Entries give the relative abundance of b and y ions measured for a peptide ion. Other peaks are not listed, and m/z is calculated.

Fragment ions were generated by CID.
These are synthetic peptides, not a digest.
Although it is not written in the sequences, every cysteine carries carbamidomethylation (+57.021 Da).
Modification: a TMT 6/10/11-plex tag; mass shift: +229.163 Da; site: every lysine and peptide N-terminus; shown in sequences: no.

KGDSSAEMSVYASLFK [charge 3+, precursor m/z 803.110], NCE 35
(376.276, 230) (y1)
(380.242, 220) (b3++)
(467.274, 30) (b5++)
(479.284, 10) (y6++)
(502.792, 40) (b6++)
(523.344, 800) (y2)
(567.314, 390) (b7++)
(587.428, 30) (b1)
(632.834, 330) (b8++)
(636.428, 270) (y3)
(637.854, 90) (y9++)
(644.450, 20) (b2)
(676.350, 450) (b9++)
(702.376, 40) (y10++)
(723.460, 600) (y4)
(725.884, 870) (b10++)
(737.894, 20) (y11++)
(759.477, 90) (b3)
(781.410, 120) (y12++)
(794.497, 210) (y5)
(807.416, 400) (b11++)
(842.934, 1000) (b12++)
(846.509, 10) (b4)
(886.451, 530) (b13++)
(910.951, 10) (y15++)
(942.992, 310) (b14++)
(957.561, 530) (y6)
(1004.578, 30) (b6)
(1016.527, 280) (b15++)
(1056.629, 70) (y7)
(1133.620, 30) (b7)
(1143.661, 80) (y8)
(1264.661, 30) (b8)
(1274.702, 30) (y9)
(1351.693, 20) (b9)
(1450.761, 30) (b10)
(1648.845, 20) (y13)

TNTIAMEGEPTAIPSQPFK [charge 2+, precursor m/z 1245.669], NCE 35
(376.276, 60) (y1)
(445.261, 20) (b2)
(546.308, 50) (b3)
(620.397, 280) (y3)
(659.393, 90) (b4)
(730.430, 110) (b5)
(748.456, 20) (y4)
(835.488, 20) (y5)
(861.470, 80) (b6)
(932.540, 1000) (y6)
(973.019, 10) (y16++)
(990.513, 160) (b7)
(1045.624, 120) (y7)
(1047.534, 70) (b8)
(1116.661, 50) (y8)
(1176.577, 530) (b9)
(1217.709, 10) (y9)
(1314.762, 330) (y10)
(1374.677, 40) (b11)
(1443.804, 10) (y11)
(1445.714, 190) (b12)
(1500.826, 140) (y12)
(1558.798, 640) (b13)
(1629.869, 40) (y13)
(1742.883, 10) (b15)
(1760.909, 30) (y14)
(1831.946, 40) (y15)
(1870.942, 70) (b16)

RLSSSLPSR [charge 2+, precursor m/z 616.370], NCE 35
(175.119, 80) (y1)
(262.151, 10) (y2)
(280.164, 20) (y5++)
(323.680, 30) (y6++)
(337.213, 30) (b4++)
(359.204, 220) (y3)
(367.196, 20) (y7++)
(380.729, 40) (b5++)
(386.271, 140) (b1)
(423.738, 50) (y8++)
(437.271, 90) (b6++)
(472.288, 130) (y4)
(485.798, 60) (b7++)
(499.355, 30) (b2)
(529.314, 310) (b8++)
(559.320, 110) (y5)
(586.387, 1000) (b3)
(646.352, 60) (y6)
(673.419, 20) (b4)
(733.384, 120) (y7)
(760.451, 50) (b5)
(846.468, 460) (y8)
(873.536, 330) (b6)
(970.588, 10) (b7)
(1057.620, 420) (b8)

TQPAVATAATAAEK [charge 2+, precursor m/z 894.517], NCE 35
(331.218, 120) (b1)
(376.276, 290) (y1)
(445.761, 10) (y7++)
(459.276, 400) (b2)
(505.318, 120) (y2)
(531.803, 20) (y9++)
(556.329, 30) (b3)
(576.355, 210) (y3)
(616.856, 20) (y11++)
(627.366, 230) (b4)
(647.393, 160) (y4)
(665.382, 80) (y12++)
(726.435, 310) (b5)
(729.412, 40) (y13++)
(748.440, 240) (y5)
(797.472, 300) (b6)
(819.477, 250) (y6)
(898.520, 20) (b7)
(969.557, 130) (b8)
(991.562, 300) (y8)
(1040.594, 170) (b9)
(1062.599, 520) (y9)
(1141.641, 110) (b10)
(1161.668, 200) (y10)
(1212.679, 100) (b11)
(1232.705, 40) (y11)
(1283.716, 90) (b12)
(1329.758, 1000) (y12)
(1412.758, 240) (b13)
(1457.816, 70) (y13)

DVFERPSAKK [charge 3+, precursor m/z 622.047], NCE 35
(188.642, 10) (y1++)
(345.197, 280) (b1)
(367.270, 20) (y2++)
(376.276, 120) (y1)
(402.789, 30) (y3++)
(438.742, 260) (b5++)
(444.266, 120) (b2)
(446.305, 20) (y4++)
(487.269, 40) (b6++)
(494.831, 340) (y5++)
(530.785, 40) (b7++)
(566.303, 20) (b8++)
(572.882, 380) (y6++)
(591.334, 130) (b3)
(637.403, 70) (y7++)
(710.937, 310) (y8++)
(720.377, 280) (b4)
(733.534, 50) (y2)
(744.932, 80) (b9++)
(760.472, 1000) (y9++)
(804.571, 30) (y3)
(876.478, 90) (b5)
(891.603, 20) (y4)
(988.656, 260) (y5)
(1131.600, 10) (b8)
(1144.757, 10) (y6)

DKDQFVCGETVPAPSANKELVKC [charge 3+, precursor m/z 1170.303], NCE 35
(345.197, 30) (b1)
(409.245, 50) (b3++)
(473.274, 30) (b4++)
(536.306, 70) (y2)
(546.808, 60) (b5++)
(596.342, 80) (b6++)
(617.883, 20) (y6++)
(635.375, 40) (y3)
(674.905, 20) (y7++)
(676.358, 110) (b7++)
(702.455, 30) (b2)
(704.868, 60) (b8++)
(710.423, 30) (y8++)
(748.459, 210) (y4)
(769.390, 230) (b9++)
(802.466, 300) (y10++)
(817.482, 290) (b3)
(819.914, 210) (b10++)
(837.984, 40) (y11++)
(869.448, 190) (b11++)
(877.501, 80) (y5)
(886.511, 1000) (y12++)
(917.974, 20) (b12++)
(936.045, 120) (y13++)
(945.541, 50) (b4)
(953.493, 60) (b13++)
(986.569, 90) (y14++)
(1051.090, 30) (y15++)
(1079.601, 60) (y16++)
(1081.054, 40) (b16++)
(1092.609, 90) (b5)
(1138.075, 80) (b17++)
(1191.677, 90) (b6)
(1209.150, 30) (y18++)
(1234.759, 30) (y6)
(1282.684, 20) (y19++)
(1316.704, 40) (b18++)
(1346.714, 110) (y20++)
(1348.802, 40) (y7)
(1351.708, 20) (b7)
(1381.225, 40) (b19++)
(1404.227, 10) (y21++)
(1408.729, 20) (b8)
(1419.839, 30) (y8)
(1437.767, 70) (b20++)
(1487.302, 90) (b21++)
(1506.871, 20) (y9)
(1537.772, 80) (b9)
(1582.856, 50) (y22++)
(1603.924, 190) (y10)
(1638.820, 60) (b10)
(1674.961, 50) (y11)
(1737.888, 200) (b11)
(1772.014, 430) (y12)
(1871.083, 10) (y13)
(1905.978, 60) (b13)
(1972.130, 10) (y14)

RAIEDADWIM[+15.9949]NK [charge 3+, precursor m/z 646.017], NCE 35
(319.181, 29) (y3++)
(350.221, 57) (b4++)
(375.723, 29) (y4++)
(376.276, 71) (y1)
(407.735, 400) (b5++)
(443.253, 14) (b6++)
(468.762, 14) (y5++)
(490.319, 229) (y2)
(500.767, 1000) (b7++)
(593.806, 386) (b8++)
(619.308, 186) (y8++)
(637.354, 229) (y3)
(650.348, 114) (b9++)
(723.866, 129) (b10++)
(750.438, 71) (y4)
(780.888, 29) (b11++)
(814.462, 14) (b5)
(885.499, 14) (b6)
(936.517, 214) (y5)
(1000.526, 86) (b7)
(1122.582, 71) (y7)
(1186.605, 71) (b8)
(1299.689, 29) (b9)

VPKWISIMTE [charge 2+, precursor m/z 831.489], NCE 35
(329.239, 280) (b1)
(380.149, 10) (y3)
(541.860, 350) (b5++)
(585.376, 670) (b6++)
(618.847, 60) (y8++)
(641.918, 910) (b7++)
(667.373, 40) (y9++)
(693.349, 110) (y6)
(707.438, 1000) (b8++)
(757.962, 660) (b9++)
(783.549, 70) (b3)
(879.428, 10) (y7)
(969.629, 50) (b4)
(1082.713, 80) (b5)
(1169.745, 40) (b6)
(1282.829, 40) (b7)
(1333.739, 510) (y9)
(1413.869, 10) (b8)

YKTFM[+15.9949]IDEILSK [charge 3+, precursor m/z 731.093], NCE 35
(288.700, 10) (y3++)
(345.242, 10) (y4++)
(375.749, 40) (b2++)
(376.276, 320) (y1)
(393.234, 30) (b1)
(426.273, 80) (b3++)
(463.308, 880) (y2)
(499.807, 270) (b4++)
(573.325, 320) (b5++)
(576.392, 1000) (y3)
(597.336, 40) (y8++)
(629.867, 130) (b6++)
(670.870, 20) (y9++)
(687.381, 570) (b7++)
(689.476, 400) (y4)
(721.394, 90) (y10++)
(750.491, 20) (b2)
(751.902, 940) (b8++)
(808.444, 940) (b9++)
(818.518, 560) (y5)
(851.539, 80) (b3)
(864.986, 310) (b10++)
(900.023, 100) (y11++)
(908.502, 190) (b11++)
(933.545, 240) (y6)
(998.608, 30) (b4)
(1046.630, 90) (y7)
(1145.643, 20) (b5)
(1193.665, 20) (y8)